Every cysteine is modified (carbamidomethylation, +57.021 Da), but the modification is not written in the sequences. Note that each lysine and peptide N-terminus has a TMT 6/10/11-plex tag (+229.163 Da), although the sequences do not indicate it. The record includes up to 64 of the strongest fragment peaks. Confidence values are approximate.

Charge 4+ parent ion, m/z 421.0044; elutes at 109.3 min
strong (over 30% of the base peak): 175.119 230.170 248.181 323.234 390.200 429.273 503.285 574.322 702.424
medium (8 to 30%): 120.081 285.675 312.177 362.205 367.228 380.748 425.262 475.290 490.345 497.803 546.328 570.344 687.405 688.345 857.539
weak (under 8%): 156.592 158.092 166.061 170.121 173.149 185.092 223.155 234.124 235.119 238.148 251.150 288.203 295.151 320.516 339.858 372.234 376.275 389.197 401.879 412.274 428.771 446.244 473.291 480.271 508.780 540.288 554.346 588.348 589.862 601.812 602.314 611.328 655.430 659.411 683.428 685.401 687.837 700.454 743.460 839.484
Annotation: 175.119 = y1, 288.203 = y2, 323.234 = y3^2+, 380.748 = y4^2+, 857.539 = y5, 429.273 = y5^2+, 497.803 = y6^2+, 554.346 = y7^2+, 589.862 = y8^2+, 390.200 = b1, 503.285 = b2, 574.322 = b3, 687.405 = b4, 158.092 = y1-17, 743.460 = y4-17, 372.234 = y4-17^2+, 362.205 = a1, 475.290 = a2, 546.328 = a3, 659.411 = a4, 223.155 = internal-IH-28, 235.119 = internal-HP, 251.150 = internal-IH, 473.291 = internal-DK, 570.344 = internal-PDK, 683.428 = internal-PDKI, 230.170 = whole tag
First choice: CLAIHPDKIR
Estimated confidence: confident, 99%
Monoisotopic mass: 1679.9911 Da; Intensity explained: 68%; Neutral mass: 1679.988 Da; Residues whose order the peaks leave open: none

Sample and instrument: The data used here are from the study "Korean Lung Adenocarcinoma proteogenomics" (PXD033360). Sample: Homo sapiens. Conditions of this sample: material: lung tissue; clinical group: never-smoker lung adenocarcinoma without EGFR or ALK alteration; extract: tryptic peptides, high-pH reversed-phase fraction, global proteome; fraction: 17. Proteins were subjected to digestion with trypsin. Acquisition details: instrument Q Exactive, fragmentation HCD.